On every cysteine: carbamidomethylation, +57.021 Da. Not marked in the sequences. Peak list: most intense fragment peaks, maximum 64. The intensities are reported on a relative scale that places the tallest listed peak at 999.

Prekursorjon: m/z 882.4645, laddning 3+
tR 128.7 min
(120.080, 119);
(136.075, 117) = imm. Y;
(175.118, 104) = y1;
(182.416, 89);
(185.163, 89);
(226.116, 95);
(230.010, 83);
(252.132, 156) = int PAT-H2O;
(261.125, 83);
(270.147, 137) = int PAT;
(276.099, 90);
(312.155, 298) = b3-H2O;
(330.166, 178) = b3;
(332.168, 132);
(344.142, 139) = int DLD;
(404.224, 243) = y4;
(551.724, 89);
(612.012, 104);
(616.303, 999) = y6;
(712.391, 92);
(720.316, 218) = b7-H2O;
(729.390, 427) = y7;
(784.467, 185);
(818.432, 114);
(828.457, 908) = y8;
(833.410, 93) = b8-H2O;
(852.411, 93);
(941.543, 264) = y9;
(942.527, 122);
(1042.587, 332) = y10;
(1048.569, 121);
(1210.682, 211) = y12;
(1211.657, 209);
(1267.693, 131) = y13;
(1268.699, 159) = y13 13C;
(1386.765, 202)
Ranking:
- DTLYSSAILDLDAGPATIVLPDAGTR (probable)
PTMs: none
Chemical formula: C116H189N29O41
Precursor mass error: +4.6 ppm
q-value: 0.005
From protein: Conserved hypothetical exported protein (pRL70182, Q1M9L4)
Protein positions: 75-100

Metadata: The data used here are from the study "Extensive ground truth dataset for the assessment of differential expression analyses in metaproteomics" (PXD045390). Protein digestion was performed with trypsin. Measured on Orbitrap Exploris 480 (HCD).